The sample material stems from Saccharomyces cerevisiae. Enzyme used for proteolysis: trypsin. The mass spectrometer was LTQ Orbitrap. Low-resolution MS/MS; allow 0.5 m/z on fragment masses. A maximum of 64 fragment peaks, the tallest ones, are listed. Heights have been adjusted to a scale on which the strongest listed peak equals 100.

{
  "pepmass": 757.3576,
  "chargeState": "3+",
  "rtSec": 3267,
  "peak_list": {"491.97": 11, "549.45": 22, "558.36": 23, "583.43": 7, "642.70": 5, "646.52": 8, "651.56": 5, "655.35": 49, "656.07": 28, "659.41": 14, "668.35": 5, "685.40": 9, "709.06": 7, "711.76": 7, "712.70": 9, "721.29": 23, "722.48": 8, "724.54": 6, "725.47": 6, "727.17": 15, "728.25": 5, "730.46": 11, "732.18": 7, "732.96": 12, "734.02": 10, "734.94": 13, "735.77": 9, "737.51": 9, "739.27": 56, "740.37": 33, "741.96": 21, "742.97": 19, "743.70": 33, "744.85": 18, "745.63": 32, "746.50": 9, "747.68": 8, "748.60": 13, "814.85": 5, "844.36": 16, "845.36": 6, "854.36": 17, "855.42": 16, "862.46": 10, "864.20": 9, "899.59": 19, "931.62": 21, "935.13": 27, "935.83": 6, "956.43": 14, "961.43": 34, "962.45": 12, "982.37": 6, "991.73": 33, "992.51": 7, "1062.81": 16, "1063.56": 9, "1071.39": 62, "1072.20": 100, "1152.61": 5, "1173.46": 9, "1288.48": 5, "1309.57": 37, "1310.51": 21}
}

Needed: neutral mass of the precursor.
2269.051 Da. Working: subtract the proton mass 1.00728 from the m/z, then multiply by 3.

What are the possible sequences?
{"KC[Carbamidomethyl]IAAC[Carbamidomethyl]TGVPDDKWEQTYK": "confident, 99%"}

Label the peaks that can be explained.
ion	m/z
y7++	491.97
y8++	549.45
y10++	655.35
y5	668.35
y12-H2O++	724.54
b8-H2O	844.36
y6	854.36
b8	862.46
y14++	864.20
y15++	899.59
y16++	935.13
b9	961.43
b9 isotope	962.45
y17++	991.73
y18++	1071.39
b11	1173.46
b12	1288.48
y10	1309.57
y10 isotope	1310.51